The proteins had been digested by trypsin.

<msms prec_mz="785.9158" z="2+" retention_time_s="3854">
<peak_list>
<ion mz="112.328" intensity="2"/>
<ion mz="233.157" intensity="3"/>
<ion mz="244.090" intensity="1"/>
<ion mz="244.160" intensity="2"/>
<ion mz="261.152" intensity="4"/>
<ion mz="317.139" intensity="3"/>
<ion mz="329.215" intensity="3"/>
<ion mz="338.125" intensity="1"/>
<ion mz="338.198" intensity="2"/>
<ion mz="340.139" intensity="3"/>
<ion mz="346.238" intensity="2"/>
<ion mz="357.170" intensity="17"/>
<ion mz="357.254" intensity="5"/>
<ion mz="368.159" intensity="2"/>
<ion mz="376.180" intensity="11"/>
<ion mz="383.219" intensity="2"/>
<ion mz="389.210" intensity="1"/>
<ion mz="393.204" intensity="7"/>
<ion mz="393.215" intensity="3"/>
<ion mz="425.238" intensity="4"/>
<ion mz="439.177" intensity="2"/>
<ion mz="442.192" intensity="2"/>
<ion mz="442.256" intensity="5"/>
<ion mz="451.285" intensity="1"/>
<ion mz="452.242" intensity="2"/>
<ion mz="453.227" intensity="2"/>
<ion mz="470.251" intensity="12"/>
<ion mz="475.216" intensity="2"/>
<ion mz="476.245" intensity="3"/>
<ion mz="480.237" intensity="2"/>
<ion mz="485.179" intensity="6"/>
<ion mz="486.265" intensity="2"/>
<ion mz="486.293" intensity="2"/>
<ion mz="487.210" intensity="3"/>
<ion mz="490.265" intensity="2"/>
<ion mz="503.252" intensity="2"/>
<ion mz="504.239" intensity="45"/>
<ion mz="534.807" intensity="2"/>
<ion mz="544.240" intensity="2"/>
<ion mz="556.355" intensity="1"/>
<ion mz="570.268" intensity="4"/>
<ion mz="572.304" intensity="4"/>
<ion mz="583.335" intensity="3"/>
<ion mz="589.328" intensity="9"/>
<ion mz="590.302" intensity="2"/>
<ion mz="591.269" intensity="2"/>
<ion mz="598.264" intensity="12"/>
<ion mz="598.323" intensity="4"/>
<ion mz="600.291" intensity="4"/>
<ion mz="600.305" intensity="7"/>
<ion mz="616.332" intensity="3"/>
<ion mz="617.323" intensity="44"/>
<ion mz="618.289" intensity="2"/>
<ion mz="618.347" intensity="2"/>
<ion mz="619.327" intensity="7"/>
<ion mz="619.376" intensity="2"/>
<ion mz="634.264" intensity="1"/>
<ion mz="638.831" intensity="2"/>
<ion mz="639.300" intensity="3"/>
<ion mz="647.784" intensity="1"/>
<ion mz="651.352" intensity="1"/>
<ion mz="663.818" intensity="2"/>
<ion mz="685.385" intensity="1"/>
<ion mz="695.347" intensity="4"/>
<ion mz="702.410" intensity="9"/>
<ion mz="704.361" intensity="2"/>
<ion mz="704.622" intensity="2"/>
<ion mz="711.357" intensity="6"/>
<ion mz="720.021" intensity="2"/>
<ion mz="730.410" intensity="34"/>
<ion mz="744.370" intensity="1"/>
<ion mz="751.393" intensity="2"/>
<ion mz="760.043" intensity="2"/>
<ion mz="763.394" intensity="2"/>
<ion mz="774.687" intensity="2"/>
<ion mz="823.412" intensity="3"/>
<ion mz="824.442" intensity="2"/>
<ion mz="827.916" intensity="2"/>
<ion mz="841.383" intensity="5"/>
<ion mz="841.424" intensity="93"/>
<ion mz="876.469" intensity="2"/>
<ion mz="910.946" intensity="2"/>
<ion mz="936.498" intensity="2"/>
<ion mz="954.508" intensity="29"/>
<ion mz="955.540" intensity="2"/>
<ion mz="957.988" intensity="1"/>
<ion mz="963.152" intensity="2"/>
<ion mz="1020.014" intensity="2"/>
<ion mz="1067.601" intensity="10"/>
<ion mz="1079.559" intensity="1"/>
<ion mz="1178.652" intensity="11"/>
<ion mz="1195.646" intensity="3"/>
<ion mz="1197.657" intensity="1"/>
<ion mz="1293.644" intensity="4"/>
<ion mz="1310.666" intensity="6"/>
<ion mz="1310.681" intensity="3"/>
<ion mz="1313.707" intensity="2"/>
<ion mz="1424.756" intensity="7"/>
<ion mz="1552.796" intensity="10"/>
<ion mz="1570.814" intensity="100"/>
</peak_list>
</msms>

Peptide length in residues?
It contains 13 residues.

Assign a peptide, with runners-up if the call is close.
FIDQIIPEEELPK (almost certain, 99%)

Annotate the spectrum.
244.09  int(DQ)
244.16  y2
357.25  y3
376.18  b3
476.25  a4
486.29  y4
487.21  b4-NH3
504.24  b4
589.33  y10-H2O 2+
598.26  int(PEEEL)
598.32  y10 2+
600.31  b5-NH3
617.32  b5
702.41  a6
730.41  b6
744.37  y6
823.41  y7-H2O
841.42  y7
936.50  y8-H2O
954.51  y8
1067.60  y9
1178.65  y10-NH3
1195.65  y10
1293.64  y11-NH3
1310.67  b11-NH3
1310.68  y11
1424.76  b12